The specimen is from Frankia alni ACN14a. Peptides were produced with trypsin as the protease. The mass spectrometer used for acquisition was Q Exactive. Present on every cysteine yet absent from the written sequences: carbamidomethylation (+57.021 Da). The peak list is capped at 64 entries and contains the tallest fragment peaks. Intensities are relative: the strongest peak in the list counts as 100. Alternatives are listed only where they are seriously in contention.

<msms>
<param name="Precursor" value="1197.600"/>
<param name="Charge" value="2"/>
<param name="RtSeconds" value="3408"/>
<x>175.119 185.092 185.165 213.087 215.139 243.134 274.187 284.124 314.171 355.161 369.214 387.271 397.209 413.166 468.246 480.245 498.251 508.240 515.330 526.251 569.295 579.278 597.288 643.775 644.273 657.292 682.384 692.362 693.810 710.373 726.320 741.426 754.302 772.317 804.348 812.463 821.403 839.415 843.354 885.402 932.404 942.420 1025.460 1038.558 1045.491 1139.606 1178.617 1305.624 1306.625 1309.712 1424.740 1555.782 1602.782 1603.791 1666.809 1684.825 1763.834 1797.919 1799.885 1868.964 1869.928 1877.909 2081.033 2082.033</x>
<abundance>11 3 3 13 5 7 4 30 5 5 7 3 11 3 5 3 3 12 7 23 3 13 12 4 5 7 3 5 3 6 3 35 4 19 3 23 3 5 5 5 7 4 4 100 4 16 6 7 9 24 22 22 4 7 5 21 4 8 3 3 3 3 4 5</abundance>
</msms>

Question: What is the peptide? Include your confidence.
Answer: ELAPDALEMDLGTPEAPEQLVR
Match probability: 99%

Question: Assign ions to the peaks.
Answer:
y1: 175.119
int. PD-CO: 185.092
int. PD: 213.087
a2: 215.139
b2: 243.134
y2: 274.187
int. APD: 284.124
b3: 314.171
int. PEQ: 355.161
int. LGTP: 369.214
y3: 387.271
int. LAPD: 397.209
int. PEQL: 468.246
b5-H2O: 508.240
y4: 515.330
b5: 526.251
a6: 569.295
b6-H2O: 579.278
b6: 597.288
int. PDALEM: 657.292
b7-H2O: 692.362
b7: 710.373
y6: 741.426
y7: 812.463
b8-H2O: 821.403
b8: 839.415
y9: 1038.558
y10: 1139.606
y11-H2O: 1178.617
y12: 1309.712
y13: 1424.740
y14: 1555.782
y15-H2O: 1666.809
y15: 1684.825
y16: 1797.919
y19: 2081.033
y19 isotope: 2082.033